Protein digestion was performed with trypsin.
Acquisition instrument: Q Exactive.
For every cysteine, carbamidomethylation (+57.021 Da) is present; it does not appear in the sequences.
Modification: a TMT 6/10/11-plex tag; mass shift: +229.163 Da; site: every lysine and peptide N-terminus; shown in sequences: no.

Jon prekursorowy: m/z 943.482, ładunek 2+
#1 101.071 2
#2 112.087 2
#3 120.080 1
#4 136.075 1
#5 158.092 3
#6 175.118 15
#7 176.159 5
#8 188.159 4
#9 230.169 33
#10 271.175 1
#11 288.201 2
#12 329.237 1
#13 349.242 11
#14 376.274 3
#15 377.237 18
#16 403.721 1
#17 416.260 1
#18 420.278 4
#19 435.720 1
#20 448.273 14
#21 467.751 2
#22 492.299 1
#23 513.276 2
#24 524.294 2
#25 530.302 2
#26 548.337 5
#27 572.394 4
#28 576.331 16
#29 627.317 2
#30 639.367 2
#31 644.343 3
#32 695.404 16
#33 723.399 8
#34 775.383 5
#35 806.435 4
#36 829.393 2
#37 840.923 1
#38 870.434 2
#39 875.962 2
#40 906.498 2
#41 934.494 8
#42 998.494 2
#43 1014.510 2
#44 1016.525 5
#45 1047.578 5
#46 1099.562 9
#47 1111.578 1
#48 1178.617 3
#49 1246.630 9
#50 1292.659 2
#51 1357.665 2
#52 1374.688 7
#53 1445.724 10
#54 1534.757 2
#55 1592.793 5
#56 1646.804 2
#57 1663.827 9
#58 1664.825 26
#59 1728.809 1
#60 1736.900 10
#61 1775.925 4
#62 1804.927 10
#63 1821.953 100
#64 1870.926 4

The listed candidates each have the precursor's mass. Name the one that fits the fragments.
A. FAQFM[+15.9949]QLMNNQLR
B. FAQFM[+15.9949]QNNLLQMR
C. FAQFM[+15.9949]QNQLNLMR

Option A, FAQFM[+15.9949]QLMNNQLR.

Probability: 99%
Fragment matches: 175.118 -> y1 +R | 288.201 -> y2 +L | 416.260 -> y3 +Q | 530.302 -> y4 +N | 644.343 -> y5 +N | 775.383 -> y6 +M | 1016.525 -> y8 +QL | 377.237 -> b1 +F | 448.273 -> b2 +A | 576.331 -> b3 +Q | 723.399 -> b4 +F | 870.434 -> b5 +M[+15.9949] | 998.494 -> b6 +Q | 1111.578 -> b7 +L | 158.092 -> y1-NH3 | 271.175 -> y2-NH3 | 513.276 -> y4-NH3 | 627.317 -> y5-NH3 | 1099.562 -> y9-CH4SO | 1246.630 -> y10-CH4SO | 1374.688 -> y11-CH4SO | 1445.724 -> y12-CH4SO | 806.435 -> b5-CH4SO | 934.494 -> b6-CH4SO | 1047.578 -> b7-CH4SO | 1178.617 -> b8-CH4SO | 1292.659 -> b9-CH4SO | 1534.757 -> b11-CH4SO | 349.242 -> a1 | 420.278 -> a2 | 548.337 -> a3 | 695.404 -> a4 | 101.071 -> Imm-Q | 112.087 -> Imm-R-NH3 | 120.080 -> Imm-F | 230.169 -> whole tag